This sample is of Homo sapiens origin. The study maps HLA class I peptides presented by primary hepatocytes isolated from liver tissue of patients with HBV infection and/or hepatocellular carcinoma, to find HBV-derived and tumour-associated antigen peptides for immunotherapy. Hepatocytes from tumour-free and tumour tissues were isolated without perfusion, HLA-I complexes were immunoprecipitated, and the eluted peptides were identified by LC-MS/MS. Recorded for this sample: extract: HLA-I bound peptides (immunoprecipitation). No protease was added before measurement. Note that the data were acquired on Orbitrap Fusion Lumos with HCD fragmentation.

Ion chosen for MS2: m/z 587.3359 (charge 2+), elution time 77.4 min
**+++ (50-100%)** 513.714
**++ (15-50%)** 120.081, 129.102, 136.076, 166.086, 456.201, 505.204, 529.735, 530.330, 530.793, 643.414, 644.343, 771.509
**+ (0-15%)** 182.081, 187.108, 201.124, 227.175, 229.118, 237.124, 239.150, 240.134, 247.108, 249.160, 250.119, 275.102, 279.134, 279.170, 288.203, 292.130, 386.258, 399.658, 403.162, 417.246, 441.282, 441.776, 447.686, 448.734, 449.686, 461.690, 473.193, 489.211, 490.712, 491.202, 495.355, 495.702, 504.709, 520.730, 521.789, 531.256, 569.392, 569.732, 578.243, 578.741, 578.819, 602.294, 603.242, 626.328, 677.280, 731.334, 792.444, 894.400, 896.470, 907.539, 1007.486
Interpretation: [Gln->pyro-Glu]-QYQKILERL, almost certain
Modifications: cyclisation to pyroglutamate on the N-terminus; Chemical formula: C54H88N14O15; Calculated monoisotopic mass: 1172.6554 Da; Bond coverage: 7 of 8; Neutral mass: 1172.657 Da; Residues the ladder does not order: Q1-Y2
Fragment ions: 288.203 -> y2, 417.246 -> y3, 530.330 -> y4, 643.414 -> y5, 771.509 -> y6, 386.258 -> y6++, 275.102 -> b2, 403.162 -> b3, 531.256 -> b4, 644.343 -> b5, 521.789 -> b8++, 441.282 -> y7-H2O++, 441.776 -> y7-NH3++, 626.328 -> b5-H2O, 247.108 -> a2, 578.819 -> prec-NH3++, 136.076 -> Y immonium